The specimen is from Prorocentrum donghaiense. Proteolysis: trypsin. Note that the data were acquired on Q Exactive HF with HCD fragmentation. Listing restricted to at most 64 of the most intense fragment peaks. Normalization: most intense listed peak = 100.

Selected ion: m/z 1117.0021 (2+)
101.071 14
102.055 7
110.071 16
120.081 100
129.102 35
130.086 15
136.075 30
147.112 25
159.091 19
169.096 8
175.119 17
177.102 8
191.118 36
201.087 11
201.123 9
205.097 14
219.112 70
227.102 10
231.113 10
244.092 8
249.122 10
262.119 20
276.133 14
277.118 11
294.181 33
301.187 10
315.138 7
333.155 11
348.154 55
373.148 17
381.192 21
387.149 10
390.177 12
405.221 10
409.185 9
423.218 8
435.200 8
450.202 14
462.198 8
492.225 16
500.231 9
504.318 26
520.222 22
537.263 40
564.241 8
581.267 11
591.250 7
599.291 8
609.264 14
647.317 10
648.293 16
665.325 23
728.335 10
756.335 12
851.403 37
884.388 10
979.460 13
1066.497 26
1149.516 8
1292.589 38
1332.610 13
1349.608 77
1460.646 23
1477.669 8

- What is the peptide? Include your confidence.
  - FAEFGGFQGPESQWQNEFK, 0.99

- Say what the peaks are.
  101.071: imm(Q)
102.055: imm(E)
120.081: imm(F)
129.102: y1-H2O
130.086: y1-NH3
147.112: y1
159.091: imm(W)
177.102: int. FG-CO
191.118: a2
201.087: int. AE
205.097: int. FG
219.112: b2
227.102: int. PE
244.092: int. NE
249.122: int. EF-CO
262.119: int. FGG
276.133: int. FQ
277.118: int. EF
294.181: y2
333.155: int. GFQ
348.154: b3
390.177: int. GGFQ
409.185: int. FGGF
537.263: y4
581.267: a6
591.250: b6-H2O
609.264: b6
647.317: y5-H2O
648.293: y5-NH3
665.325: y5
728.335: a7
756.335: b7
851.403: y6
884.388: b8
979.460: y7
1066.497: y8
1292.589: y10
1349.608: y11
1460.646: y12-NH3
1477.669: y12